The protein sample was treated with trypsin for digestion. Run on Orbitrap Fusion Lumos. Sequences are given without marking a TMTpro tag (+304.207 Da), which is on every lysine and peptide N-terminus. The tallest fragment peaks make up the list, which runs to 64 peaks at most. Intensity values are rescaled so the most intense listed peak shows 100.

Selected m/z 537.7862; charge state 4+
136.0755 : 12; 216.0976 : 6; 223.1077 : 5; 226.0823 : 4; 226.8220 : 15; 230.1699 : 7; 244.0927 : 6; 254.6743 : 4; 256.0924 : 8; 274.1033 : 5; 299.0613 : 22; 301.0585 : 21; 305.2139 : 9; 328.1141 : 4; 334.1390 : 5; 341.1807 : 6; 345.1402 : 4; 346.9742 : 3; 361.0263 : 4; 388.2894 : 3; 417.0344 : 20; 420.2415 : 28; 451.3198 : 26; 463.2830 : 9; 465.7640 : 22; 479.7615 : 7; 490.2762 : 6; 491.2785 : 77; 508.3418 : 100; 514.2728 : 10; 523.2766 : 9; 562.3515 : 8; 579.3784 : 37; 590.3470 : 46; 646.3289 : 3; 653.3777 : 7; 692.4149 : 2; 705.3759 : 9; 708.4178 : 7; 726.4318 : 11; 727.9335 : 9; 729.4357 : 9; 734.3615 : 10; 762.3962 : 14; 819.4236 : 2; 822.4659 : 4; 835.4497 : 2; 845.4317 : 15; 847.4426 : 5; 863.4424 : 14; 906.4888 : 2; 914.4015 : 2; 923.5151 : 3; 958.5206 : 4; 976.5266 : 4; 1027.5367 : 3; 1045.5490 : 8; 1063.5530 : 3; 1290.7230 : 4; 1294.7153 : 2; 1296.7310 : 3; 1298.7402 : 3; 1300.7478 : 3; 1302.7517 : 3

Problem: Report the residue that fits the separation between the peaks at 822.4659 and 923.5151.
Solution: Delta = 101.0492; match: threonine (T) (residue mass 101.0477).

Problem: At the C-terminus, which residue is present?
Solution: K (lysine).

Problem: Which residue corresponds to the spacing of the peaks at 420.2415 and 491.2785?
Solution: A difference of 71.0370 is observed; it matches alanine (A), residue mass 71.0371.

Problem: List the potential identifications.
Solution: DAVNGTISYTNEAGK - probable

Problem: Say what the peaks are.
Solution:
508.3418: y2
491.2785: b2
590.3470: b3
579.3784: y3
420.2415: b1
451.3198: y1
845.4317: b6-NH3
136.0755: imm. Y
463.2830: a2
305.2139: intact tag
1045.5490: b8-NH3
562.3515: a3
708.4178: y4
216.0976: TN internal
244.0927: NE internal
958.5206: b7-NH3
254.6743: y2++
226.0823: NE-H2O internal
345.1402: TNE internal
822.4659: y5
923.5151: y6
906.4888: y6-NH3

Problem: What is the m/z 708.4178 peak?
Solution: The identity of the m/z 708.4178 peak is y4: the last 4 residues (EAGK), charge 1+.

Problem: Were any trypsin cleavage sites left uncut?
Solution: Missed sites: 0.